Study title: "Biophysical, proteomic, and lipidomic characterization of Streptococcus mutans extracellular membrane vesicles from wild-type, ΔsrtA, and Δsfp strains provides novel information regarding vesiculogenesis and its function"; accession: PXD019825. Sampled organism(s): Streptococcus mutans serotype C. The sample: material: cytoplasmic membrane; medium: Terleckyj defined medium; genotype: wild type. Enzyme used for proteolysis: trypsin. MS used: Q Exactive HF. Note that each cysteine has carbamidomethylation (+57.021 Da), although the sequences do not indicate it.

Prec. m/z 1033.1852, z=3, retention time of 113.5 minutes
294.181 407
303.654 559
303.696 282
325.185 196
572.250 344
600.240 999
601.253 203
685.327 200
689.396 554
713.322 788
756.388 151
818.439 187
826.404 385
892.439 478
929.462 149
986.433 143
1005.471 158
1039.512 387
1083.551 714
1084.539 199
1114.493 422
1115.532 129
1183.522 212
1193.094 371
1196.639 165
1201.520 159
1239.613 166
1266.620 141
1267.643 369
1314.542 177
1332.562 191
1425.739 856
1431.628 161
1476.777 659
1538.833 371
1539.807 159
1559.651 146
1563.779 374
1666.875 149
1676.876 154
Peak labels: y2 at 294.181 | b5 at 600.240 | a6 at 685.327 | y6 at 689.396 | b6 at 713.322 | y7 at 818.439 | b7 at 826.404 | y8-NH3 at 929.462 | b8 at 986.433 | y9 at 1083.551 | b10 at 1114.493 | b11-H2O at 1183.522 | y22++ at 1193.094 | y10 at 1196.639 | b11 at 1201.520 | b12-H2O at 1314.542 | b12 at 1332.562 | y13 at 1425.739 | b13 at 1431.628 | y14 at 1538.833 | y15 at 1666.875
Shortlist:
  DAFEHILCGASMVQIGTALHQEGPQIFK: 0.90
Modifications: only the fixed ones
Error: +5.7 ppm
Share of listed intensity explained: 60%
Bond coverage: 15 of 27
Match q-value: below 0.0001
Organism: Streptococcus mutans